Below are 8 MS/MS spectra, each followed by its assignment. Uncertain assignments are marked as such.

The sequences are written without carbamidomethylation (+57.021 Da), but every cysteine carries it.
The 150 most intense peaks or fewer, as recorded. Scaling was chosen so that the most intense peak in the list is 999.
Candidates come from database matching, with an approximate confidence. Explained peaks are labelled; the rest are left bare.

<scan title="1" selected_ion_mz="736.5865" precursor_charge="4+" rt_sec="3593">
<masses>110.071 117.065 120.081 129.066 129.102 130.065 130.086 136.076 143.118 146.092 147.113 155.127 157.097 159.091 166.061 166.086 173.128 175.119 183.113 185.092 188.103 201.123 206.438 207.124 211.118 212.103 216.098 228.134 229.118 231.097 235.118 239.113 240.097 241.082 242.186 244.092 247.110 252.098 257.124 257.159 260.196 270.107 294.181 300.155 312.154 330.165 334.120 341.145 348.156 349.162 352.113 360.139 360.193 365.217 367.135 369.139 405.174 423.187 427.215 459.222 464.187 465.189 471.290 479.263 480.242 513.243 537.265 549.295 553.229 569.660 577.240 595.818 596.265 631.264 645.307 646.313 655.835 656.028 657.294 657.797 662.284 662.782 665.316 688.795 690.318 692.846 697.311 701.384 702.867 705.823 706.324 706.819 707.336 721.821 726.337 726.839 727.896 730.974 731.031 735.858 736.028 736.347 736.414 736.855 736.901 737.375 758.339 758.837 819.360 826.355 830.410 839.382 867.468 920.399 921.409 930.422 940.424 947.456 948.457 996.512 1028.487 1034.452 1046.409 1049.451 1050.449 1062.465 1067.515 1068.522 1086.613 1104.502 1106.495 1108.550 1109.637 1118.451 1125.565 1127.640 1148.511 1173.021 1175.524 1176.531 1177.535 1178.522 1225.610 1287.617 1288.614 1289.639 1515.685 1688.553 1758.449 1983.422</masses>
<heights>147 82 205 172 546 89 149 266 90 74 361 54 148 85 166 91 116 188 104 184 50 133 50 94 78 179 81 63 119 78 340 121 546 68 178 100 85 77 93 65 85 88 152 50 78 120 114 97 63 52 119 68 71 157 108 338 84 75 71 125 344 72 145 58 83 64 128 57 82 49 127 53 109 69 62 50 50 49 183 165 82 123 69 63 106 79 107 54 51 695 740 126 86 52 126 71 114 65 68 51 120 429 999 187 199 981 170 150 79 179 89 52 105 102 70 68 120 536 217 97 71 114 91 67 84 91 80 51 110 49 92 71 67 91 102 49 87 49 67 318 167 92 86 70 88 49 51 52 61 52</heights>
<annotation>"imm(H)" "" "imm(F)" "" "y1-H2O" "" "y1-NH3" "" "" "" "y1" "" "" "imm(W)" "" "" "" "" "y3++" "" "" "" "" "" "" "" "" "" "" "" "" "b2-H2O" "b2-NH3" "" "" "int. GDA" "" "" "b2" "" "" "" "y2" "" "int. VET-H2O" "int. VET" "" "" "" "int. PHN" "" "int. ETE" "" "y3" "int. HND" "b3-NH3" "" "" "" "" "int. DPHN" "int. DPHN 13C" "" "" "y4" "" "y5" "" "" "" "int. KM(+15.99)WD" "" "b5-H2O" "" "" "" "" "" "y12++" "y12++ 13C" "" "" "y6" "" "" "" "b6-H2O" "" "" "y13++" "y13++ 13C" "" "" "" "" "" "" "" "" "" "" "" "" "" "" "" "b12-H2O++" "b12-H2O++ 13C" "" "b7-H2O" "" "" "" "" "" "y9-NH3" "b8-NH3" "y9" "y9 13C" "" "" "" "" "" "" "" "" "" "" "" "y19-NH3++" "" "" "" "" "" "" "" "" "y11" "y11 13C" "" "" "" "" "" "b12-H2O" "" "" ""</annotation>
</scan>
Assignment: QQEVETELKM(+15.99)WDPHNDPNAQGDAFK - 0.99
Theoretical neutral mass: 2942.3141 Da
Cleavages seen: 11 of 24

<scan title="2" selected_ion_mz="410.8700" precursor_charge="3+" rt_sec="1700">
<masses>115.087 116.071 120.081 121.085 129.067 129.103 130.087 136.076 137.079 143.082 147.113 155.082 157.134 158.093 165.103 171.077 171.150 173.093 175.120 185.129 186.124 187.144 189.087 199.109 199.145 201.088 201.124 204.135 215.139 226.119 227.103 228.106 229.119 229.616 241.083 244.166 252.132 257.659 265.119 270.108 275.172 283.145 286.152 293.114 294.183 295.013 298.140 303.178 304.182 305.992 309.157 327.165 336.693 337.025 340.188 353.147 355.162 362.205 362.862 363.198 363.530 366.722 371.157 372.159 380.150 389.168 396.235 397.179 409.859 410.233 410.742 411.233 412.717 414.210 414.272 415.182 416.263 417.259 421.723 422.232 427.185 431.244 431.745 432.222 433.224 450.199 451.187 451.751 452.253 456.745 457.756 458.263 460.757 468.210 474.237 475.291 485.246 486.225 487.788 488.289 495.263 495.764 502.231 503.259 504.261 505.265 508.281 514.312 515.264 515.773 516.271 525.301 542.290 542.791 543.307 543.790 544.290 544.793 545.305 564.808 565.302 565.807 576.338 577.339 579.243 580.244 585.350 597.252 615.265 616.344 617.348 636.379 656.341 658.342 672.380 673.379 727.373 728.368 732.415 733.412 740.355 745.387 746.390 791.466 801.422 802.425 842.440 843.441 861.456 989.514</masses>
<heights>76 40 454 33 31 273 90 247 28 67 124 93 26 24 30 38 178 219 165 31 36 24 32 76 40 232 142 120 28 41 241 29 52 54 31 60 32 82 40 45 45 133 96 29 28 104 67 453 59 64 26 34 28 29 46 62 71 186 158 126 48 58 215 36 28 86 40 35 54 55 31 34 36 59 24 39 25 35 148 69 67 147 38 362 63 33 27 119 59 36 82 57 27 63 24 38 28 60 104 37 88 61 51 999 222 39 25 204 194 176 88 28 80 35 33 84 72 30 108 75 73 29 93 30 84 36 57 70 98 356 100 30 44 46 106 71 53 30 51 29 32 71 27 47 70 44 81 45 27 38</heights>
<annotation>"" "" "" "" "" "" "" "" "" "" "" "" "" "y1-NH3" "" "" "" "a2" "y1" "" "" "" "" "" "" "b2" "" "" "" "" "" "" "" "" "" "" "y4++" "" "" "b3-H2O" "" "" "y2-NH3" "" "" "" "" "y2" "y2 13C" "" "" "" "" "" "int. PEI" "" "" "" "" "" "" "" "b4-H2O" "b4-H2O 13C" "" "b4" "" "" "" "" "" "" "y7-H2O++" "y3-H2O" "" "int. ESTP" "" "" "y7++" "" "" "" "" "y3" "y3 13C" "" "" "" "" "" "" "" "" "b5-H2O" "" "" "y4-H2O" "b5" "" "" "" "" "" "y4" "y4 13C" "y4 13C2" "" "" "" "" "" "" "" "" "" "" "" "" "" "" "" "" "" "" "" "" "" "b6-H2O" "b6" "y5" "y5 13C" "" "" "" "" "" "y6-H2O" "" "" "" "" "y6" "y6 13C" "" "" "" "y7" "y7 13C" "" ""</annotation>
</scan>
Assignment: AESTPEIAEQR - 0.99
Theoretical neutral mass: 1229.5888 Da
Cleavages seen: 8 of 10

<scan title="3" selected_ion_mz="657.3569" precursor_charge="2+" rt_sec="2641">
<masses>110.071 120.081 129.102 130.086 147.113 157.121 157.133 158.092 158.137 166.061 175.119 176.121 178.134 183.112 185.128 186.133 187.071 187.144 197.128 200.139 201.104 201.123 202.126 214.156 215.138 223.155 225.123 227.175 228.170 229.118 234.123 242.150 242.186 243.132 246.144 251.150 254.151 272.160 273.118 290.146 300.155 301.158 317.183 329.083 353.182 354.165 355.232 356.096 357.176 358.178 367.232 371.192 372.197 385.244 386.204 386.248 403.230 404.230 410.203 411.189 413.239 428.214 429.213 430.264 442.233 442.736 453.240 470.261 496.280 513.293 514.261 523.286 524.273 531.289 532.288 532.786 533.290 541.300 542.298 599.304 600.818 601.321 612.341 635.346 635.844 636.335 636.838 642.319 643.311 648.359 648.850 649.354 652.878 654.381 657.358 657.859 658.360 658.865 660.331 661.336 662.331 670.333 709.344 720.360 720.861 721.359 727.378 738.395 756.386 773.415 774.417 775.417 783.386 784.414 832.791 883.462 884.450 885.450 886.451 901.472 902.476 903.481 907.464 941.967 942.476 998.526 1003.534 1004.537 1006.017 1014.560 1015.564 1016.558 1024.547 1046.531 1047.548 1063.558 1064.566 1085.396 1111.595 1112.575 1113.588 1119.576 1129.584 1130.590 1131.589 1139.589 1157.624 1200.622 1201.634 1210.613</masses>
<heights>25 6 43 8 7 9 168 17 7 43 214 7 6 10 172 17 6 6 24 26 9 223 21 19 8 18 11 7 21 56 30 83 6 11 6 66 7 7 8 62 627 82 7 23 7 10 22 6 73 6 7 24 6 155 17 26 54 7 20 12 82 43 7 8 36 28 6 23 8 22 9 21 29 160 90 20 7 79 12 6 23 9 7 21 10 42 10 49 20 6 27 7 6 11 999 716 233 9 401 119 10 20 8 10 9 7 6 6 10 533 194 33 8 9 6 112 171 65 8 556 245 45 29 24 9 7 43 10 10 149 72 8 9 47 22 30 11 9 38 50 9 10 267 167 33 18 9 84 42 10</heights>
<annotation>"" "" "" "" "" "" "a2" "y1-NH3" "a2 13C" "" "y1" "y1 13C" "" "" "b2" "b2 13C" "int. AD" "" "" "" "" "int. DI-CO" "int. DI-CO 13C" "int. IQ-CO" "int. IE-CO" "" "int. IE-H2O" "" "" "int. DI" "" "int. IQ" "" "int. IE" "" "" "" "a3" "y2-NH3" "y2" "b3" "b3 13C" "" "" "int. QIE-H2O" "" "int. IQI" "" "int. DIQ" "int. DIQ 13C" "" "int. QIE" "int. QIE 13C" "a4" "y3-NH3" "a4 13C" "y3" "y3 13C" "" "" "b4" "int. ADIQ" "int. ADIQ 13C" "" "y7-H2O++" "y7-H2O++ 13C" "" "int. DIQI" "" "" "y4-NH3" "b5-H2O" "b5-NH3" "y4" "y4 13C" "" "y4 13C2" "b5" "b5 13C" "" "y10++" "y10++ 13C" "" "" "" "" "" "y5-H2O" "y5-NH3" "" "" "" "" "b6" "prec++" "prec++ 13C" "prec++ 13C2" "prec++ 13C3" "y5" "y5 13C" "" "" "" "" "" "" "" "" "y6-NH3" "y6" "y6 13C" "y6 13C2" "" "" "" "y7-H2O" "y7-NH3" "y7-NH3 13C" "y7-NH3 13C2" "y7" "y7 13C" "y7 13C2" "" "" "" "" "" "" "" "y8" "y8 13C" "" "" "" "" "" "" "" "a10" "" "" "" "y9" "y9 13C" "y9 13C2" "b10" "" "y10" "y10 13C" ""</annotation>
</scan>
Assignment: LADIQIEQLN(+0.98)R - 0.99
Theoretical neutral mass: 1312.6987 Da
Cleavages seen: 10 of 10

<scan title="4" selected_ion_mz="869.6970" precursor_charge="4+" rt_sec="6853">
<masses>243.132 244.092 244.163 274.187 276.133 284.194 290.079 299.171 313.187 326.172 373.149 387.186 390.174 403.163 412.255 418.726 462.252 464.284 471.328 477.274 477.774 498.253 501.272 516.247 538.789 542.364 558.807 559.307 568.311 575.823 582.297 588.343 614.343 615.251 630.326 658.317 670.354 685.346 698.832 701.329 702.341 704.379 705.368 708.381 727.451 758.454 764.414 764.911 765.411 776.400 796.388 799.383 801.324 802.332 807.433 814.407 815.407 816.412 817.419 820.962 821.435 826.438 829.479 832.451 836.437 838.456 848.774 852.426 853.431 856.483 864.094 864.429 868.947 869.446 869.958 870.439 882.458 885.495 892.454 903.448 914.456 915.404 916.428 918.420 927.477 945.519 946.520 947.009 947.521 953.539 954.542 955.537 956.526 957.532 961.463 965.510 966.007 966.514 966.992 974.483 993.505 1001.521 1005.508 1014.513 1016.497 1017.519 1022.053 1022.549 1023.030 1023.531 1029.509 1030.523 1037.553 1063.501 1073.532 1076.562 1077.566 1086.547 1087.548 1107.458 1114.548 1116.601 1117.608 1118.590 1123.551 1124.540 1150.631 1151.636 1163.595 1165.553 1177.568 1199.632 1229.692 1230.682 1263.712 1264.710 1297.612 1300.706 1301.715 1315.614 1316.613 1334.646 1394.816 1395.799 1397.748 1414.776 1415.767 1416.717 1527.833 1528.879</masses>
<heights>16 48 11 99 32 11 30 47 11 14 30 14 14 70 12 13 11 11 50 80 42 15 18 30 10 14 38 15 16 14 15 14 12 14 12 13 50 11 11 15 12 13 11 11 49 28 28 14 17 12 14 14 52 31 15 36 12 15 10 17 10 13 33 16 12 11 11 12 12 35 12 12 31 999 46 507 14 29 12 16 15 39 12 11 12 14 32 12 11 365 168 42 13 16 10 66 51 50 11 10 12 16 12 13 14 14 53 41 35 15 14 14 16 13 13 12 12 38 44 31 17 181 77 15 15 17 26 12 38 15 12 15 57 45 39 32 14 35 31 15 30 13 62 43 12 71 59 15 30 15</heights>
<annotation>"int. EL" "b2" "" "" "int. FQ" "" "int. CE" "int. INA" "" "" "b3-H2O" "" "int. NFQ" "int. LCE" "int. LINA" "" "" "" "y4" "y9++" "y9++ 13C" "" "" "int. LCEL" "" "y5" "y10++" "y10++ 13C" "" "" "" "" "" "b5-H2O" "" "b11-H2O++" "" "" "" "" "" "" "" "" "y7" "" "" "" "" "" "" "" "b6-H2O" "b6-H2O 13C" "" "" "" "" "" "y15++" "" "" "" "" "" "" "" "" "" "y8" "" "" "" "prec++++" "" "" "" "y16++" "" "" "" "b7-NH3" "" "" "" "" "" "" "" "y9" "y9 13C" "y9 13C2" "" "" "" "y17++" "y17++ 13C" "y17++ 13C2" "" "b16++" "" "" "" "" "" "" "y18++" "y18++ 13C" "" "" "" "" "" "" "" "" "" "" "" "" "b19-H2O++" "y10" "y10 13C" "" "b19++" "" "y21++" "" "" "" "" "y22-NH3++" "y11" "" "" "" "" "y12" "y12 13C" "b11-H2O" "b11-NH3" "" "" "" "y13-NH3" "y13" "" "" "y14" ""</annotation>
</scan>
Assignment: ENFQNWLKDGTVLCELINALYPEGQAPVKK selected as M+1 - 0.90
Theoretical neutral mass: 3473.7653 Da
Cleavages seen: 16 of 29

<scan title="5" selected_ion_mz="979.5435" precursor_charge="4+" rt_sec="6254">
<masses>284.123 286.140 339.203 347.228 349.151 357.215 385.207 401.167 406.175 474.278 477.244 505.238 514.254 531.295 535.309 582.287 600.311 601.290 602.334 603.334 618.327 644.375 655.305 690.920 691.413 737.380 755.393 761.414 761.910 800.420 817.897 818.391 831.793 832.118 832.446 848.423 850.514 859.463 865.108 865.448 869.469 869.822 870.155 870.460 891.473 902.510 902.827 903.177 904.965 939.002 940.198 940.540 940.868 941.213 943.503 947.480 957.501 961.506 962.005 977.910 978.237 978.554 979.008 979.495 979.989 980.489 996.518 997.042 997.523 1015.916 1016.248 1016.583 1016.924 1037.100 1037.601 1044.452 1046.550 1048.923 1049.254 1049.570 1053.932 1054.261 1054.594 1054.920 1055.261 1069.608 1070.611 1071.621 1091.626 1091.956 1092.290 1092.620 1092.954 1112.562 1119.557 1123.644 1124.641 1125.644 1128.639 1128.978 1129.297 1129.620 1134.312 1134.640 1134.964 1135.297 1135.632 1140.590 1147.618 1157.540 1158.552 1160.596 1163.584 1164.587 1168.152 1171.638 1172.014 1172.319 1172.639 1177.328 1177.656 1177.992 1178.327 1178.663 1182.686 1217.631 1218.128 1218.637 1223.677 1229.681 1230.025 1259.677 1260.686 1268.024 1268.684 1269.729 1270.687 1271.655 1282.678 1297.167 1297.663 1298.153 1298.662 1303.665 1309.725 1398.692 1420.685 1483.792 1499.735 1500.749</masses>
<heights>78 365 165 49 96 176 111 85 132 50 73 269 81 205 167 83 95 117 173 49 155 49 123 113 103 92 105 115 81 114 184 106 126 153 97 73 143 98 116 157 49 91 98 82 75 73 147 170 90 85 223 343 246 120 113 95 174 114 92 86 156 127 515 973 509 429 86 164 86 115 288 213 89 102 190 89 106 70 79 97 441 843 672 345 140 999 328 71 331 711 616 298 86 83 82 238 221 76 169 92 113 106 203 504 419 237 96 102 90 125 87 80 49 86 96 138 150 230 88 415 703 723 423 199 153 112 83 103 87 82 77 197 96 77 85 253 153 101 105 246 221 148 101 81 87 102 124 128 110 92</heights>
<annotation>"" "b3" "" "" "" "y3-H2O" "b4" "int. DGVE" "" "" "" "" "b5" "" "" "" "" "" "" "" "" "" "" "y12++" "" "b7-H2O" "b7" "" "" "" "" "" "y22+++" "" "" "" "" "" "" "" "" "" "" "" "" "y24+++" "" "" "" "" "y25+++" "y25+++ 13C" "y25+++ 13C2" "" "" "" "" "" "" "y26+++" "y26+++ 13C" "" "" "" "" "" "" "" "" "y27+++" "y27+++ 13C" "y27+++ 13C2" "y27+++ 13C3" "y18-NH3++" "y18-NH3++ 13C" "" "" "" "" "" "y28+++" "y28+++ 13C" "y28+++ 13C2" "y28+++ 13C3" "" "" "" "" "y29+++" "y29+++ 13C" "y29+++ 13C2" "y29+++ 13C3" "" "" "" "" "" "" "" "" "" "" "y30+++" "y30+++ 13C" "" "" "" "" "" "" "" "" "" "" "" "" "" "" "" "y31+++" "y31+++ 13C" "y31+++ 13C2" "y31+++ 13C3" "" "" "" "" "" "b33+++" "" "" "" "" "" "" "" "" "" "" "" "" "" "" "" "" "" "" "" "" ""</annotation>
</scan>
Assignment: IDGVEQLNNILVIGMTNRPDLIDEALLRPGRLEVK selected as M+1 - 0.70; alternatively IDGVEQLNN(+0.98)ILVIGMTNRPDLIDEALLRPGRLEVK - 0.05; alternatively IDGVEQLN(+0.98)NILVIGMTNRPDLIDEALLRPGRLEVK - 0.05; alternatively IDGVEQLNNILVIGMTN(+0.98)RPDLIDEALLRPGRLEVK - 0.05

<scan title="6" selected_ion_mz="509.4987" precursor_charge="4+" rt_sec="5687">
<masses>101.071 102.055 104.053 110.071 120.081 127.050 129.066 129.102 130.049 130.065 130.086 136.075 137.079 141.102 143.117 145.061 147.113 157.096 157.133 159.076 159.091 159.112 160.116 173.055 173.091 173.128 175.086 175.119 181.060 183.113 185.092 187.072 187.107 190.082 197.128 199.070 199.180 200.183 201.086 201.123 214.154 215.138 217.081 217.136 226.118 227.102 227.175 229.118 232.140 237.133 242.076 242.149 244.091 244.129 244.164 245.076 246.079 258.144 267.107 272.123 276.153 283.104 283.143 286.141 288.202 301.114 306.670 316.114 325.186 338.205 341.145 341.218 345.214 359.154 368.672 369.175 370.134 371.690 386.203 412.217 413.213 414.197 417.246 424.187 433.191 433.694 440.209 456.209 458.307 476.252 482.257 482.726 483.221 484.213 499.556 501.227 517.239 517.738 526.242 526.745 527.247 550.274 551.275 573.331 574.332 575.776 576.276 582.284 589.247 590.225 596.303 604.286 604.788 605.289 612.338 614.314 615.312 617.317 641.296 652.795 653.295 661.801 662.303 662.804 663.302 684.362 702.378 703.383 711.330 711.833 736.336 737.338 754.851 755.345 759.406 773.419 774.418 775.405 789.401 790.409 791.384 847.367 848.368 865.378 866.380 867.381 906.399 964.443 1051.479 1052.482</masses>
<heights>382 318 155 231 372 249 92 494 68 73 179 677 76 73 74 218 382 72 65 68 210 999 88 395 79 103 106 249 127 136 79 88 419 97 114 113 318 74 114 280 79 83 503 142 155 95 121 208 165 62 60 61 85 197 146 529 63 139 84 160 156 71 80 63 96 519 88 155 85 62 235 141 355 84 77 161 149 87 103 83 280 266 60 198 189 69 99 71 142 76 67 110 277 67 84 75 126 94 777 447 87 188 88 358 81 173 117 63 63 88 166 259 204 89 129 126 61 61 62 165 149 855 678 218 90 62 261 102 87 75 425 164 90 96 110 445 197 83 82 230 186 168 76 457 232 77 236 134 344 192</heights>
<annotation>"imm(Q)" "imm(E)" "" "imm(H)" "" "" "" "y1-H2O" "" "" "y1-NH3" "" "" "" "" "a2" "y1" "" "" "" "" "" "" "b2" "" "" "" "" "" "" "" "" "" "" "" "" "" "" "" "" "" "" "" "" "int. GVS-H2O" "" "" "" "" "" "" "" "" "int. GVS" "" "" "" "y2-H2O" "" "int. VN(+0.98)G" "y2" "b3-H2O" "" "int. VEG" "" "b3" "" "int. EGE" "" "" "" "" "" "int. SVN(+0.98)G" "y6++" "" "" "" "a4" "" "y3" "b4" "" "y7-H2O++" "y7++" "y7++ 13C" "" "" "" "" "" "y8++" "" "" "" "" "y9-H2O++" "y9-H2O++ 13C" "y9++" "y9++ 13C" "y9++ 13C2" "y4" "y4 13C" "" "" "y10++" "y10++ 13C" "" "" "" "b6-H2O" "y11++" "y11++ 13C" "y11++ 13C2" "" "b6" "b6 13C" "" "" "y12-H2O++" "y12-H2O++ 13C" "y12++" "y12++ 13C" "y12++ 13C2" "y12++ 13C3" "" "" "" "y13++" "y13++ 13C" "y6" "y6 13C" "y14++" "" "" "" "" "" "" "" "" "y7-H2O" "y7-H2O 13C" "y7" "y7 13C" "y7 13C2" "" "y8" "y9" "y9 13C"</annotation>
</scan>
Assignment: GDQLLSVN(+0.98)GVSVEGEHHEK - 0.99
Theoretical neutral mass: 2033.9654 Da
Cleavages seen: 16 of 18

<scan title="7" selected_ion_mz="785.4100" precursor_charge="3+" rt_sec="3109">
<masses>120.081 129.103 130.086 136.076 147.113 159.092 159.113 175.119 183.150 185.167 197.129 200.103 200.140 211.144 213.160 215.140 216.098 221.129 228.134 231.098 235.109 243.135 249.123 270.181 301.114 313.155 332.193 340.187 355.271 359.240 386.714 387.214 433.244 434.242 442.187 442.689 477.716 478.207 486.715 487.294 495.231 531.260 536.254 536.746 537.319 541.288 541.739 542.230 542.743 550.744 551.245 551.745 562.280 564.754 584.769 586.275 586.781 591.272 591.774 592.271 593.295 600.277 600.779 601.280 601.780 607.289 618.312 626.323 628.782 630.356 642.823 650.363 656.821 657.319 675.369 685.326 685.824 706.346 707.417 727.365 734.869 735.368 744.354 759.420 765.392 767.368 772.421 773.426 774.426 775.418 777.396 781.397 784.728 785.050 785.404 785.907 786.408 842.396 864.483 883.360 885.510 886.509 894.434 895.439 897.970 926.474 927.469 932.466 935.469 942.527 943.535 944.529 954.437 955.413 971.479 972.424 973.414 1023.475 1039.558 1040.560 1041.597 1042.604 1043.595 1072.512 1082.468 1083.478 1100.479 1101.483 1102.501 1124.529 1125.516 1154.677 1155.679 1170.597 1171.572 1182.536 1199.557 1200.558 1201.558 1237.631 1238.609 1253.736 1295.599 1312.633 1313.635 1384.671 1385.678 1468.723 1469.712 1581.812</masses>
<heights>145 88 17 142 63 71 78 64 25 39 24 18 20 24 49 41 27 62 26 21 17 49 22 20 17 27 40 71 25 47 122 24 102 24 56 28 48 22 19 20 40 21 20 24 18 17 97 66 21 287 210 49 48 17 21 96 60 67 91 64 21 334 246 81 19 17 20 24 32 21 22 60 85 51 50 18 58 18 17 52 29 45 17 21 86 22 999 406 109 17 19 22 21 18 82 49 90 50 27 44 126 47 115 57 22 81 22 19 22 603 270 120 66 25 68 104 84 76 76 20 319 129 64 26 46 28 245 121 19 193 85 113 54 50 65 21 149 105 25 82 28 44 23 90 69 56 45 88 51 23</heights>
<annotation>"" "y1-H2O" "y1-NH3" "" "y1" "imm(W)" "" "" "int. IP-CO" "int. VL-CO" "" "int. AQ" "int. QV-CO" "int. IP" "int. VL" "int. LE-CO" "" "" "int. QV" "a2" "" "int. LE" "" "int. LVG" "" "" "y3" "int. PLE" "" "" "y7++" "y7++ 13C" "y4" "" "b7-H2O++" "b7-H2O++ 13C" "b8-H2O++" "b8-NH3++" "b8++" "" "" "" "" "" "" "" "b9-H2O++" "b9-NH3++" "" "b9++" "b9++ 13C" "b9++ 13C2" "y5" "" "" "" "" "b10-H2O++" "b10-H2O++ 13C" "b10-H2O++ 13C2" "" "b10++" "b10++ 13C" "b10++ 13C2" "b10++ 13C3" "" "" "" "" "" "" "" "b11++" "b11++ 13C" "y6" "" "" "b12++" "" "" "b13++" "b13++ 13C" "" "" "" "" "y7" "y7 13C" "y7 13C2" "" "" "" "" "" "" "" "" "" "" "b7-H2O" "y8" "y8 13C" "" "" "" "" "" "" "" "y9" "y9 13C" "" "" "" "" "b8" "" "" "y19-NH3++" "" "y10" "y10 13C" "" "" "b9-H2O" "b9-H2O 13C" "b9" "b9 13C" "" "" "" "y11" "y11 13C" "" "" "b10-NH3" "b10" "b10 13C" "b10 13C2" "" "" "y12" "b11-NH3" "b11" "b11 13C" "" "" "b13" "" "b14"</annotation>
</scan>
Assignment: EEDWRNAAQVLVGIPLETGQK selected as M+1 - 0.90
Theoretical neutral mass: 2352.2074 Da
Cleavages seen: 12 of 20

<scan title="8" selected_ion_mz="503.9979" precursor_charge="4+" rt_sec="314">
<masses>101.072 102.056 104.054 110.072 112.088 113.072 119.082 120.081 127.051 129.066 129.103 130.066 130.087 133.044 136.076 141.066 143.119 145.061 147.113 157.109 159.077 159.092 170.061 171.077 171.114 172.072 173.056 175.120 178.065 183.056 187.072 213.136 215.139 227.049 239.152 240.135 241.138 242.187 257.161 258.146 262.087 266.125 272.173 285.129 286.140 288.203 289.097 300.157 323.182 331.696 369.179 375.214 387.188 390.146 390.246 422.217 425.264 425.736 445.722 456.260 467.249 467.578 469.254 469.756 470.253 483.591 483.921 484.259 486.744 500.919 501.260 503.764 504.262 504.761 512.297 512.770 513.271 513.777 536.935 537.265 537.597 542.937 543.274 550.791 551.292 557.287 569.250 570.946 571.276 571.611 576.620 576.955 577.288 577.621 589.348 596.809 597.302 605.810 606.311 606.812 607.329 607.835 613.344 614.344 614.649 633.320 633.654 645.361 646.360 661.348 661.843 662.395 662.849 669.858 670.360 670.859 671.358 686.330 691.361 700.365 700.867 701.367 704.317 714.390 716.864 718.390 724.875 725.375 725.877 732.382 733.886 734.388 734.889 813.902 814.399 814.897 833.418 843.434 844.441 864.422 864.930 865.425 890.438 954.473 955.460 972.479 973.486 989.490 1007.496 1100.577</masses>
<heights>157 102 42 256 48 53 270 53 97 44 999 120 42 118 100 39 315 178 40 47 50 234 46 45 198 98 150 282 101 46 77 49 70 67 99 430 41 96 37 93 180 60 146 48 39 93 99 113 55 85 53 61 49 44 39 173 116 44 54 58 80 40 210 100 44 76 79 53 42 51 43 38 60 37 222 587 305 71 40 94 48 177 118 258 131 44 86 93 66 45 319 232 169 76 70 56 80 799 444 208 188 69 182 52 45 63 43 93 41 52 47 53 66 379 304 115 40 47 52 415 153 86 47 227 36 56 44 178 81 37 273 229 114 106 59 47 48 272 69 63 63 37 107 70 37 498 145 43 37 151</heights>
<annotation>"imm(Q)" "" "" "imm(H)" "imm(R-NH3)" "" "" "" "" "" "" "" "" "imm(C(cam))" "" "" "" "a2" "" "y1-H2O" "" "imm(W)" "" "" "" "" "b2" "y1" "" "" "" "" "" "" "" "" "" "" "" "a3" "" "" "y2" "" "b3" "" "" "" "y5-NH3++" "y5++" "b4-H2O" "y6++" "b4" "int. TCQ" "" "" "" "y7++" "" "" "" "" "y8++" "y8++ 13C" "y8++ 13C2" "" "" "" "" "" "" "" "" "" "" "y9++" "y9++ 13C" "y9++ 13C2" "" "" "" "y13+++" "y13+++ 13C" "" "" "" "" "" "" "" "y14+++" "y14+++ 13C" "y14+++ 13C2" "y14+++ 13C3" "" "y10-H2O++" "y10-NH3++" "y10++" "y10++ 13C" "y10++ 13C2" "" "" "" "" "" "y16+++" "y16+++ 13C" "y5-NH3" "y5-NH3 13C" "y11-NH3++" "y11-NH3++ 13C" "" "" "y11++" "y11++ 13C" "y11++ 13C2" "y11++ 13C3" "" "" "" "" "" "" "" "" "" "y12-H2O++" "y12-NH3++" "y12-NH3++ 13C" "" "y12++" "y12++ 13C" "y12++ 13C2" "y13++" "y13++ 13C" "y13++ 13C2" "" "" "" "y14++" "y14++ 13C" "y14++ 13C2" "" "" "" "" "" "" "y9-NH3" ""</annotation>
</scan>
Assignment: N(+0.98)GITCQKWSSTSPHRPR - 0.99
Theoretical neutral mass: 2011.9646 Da
Cleavages seen: 14 of 16

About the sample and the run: Sample from Homo sapiens. Proteins were subjected to digestion with trypsin. Method used for fragmentation: HCD.